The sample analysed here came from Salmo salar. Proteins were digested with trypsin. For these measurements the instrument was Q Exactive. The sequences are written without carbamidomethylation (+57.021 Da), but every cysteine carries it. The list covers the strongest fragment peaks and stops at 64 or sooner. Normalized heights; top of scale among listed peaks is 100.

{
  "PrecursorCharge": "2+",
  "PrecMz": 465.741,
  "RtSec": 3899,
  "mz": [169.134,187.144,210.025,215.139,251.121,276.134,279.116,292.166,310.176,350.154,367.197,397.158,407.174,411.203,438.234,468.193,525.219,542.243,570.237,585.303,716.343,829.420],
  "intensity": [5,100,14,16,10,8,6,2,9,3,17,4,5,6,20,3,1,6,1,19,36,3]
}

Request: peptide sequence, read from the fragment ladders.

The uncharged mass of the precursor at m/z 465.741 (2+) is 929.467 Da.

The y series goes from the C-terminus, and its starting value is water plus a proton (19.018):
y2 310.176: +291.158 = a gap (could be K + Y, in either order)
y3 367.197: +57.021 = G
y4 438.234: +71.037 = A
y5 585.303: +147.069 = F
y6 716.343: +131.040 = M
y7 829.420: +113.077 = L/I
Interval from the last y ion to the full peptide (MH+): 101.05 = T

These steps get as far as TLMFAG{291.158}, leaving the gaps open. L is written for L/I.

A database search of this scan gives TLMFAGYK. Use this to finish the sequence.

YK weighs 291.158, for the gap of 291.158.
Calculated mass 929.468 Da; observed 929.467 Da.

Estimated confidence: 99%
Explained peaks: 187.144 a(2) | 716.343 y(6) | 438.234 y(4) | 585.303 y(5) | 367.197 y(3) | 215.139 b(2) | 251.121 int(MF-CO) | 310.176 y(2) | 276.134 int(FAG) | 279.116 int(MF) | 407.174 int(MFAG) | 829.420 y(7) | 350.154 int(MFA) | 292.166 y(2)-H2O